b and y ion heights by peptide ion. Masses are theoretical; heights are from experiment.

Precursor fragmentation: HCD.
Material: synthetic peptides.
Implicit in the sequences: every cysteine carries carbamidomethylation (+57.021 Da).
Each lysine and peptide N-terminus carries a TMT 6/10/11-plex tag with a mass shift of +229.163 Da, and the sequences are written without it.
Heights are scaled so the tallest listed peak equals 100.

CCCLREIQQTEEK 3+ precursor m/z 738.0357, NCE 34
253.163	8	y2++
376.276	100	y1+
390.201	33	b1+
490.227	29	b5++
496.267	8	y6++
505.318	67	y2+
550.232	17	b2+
554.749	29	b6++
634.361	54	y3+
675.320	42	b8++
695.380	12	y9++
710.262	38	b3+
735.409	92	y4+
739.349	33	b9++
751.922	17	y10++
789.873	21	b10++
823.346	29	b4+
831.938	17	y11++
854.394	38	b11++
863.467	42	y5+
911.953	38	y12++
918.916	46	b12++
991.526	25	y6+
1221.574	8	b7+

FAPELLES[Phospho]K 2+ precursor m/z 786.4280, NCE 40
376.276	55	y1+
377.239	100	b1+
448.276	84	b2+
674.371	28	b4+
787.455	23	b5+
900.539	15	b6+
1029.582	5	b7+

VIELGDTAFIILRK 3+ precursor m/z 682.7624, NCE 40
266.692	4	y2++
323.234	4	y3++
329.239	100	b1+
376.276	63	y1+
379.776	4	y4++
436.318	7	y5++
442.323	41	b2+
509.852	9	y6++
532.377	9	y2+
545.371	9	y7++
571.365	80	b3+
595.895	89	y8++
645.461	9	y3+
653.408	4	y9++
681.919	24	y10++
684.449	33	b4+
738.461	37	y11++
758.545	22	y4+
802.982	37	y12++
836.006	4	b13++
856.498	70	b6+
859.524	63	y13++
871.629	17	y5+
957.545	24	b7+
1018.697	22	y6+
1028.583	46	b8+
1089.735	17	y7+
1175.651	30	b9+
1190.782	24	y8+
1288.735	9	b10+
1305.809	9	y9+
1362.831	41	y10+
1475.915	20	y11+
1604.957	11	y12+
1718.041	4	y13+